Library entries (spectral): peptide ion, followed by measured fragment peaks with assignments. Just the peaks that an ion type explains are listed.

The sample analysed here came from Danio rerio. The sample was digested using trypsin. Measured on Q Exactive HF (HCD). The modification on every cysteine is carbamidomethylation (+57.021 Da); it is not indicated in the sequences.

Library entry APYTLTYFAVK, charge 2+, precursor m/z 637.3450
141.102 55 a2
147.113 23 y1
169.097 52 b2
233.129 31 internal PY-CO
246.183 21 y2
261.124 28 internal PY
332.158 18 b3
362.170 15 internal PYT
592.821 28 y10-H2O 2+
628.339 14 parent-H2O 2+
728.397 56 y6
841.476 51 y7
942.528 100 y8
1105.606 58 y9
Assignment confidence: 0.99